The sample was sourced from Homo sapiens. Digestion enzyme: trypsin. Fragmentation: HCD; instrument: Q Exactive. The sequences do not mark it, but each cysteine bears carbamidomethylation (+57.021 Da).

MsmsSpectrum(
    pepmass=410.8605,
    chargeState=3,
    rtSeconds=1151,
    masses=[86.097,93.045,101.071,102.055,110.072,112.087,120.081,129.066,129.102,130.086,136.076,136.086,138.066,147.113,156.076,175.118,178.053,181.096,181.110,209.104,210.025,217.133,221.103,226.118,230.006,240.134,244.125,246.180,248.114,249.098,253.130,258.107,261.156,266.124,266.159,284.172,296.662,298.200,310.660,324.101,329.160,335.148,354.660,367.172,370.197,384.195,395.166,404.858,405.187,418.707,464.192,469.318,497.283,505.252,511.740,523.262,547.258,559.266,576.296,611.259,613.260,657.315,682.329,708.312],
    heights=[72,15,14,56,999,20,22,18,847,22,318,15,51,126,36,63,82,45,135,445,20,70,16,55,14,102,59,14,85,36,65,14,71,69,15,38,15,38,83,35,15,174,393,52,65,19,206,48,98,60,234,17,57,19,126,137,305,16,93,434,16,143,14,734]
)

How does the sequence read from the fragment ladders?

Neutral mass 1229.560 Da (precursor m/z 410.8605, 3+).

The y ladder begins at 19.018 (water plus a proton) and is read from the C-terminus:
y1 175.118: +156.100 = R
y2 335.148: +160.030 = C(+57.02)
y3 464.192: +129.044 = E
y4 611.259: +147.067 = F
y5 708.312: +97.053 = P
From the last y ion to the whole peptide (MH+): 522.25 = a gap, left open

b ladder (N-terminus first), start = proton (1.007):
b2 209.104: +208.097 = perhaps A + H (order unknown)
b3 266.124: +57.020 = G
b4 395.166: +129.042 = E
b5 523.262: +128.096 = K

The steps fix <gap 208.097>GEKPFECR, where a mass stands for residues that they leave open.

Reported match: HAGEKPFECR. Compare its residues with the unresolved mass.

Gap 208.097 -> HA (208.096)
Whole peptide: calculated 1229.561 Da, measured 1229.560.

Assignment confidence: almost certain
Peak identities:
* 175.12 = y1
* 335.15 = y2
* 464.19 = y3
* 611.26 = y4
* 708.31 = y5
* 354.66 = y5^2
* 418.71 = y6^2
* 511.74 = y8^2
* 547.26 = y9^2
* 209.10 = b2
* 266.12 = b3
* 395.17 = b4
* 523.26 = b5
* 310.66 = b6^2
* 384.20 = b7^2
* 248.11 = b3-H2O
* 505.25 = b5-H2O
* 253.13 = b5-H2O^2
* 181.11 = a2
* 367.17 = a4
* 404.86 = precursor-H2O^3
* 405.19 = precursor-NH3^3
* 101.07 = internal AG-CO
* 129.07 = internal AG
* 258.11 = internal AGE
* 102.06 = immonium E
* 110.07 = immonium H
* 112.09 = immonium R-NH3
* 120.08 = immonium F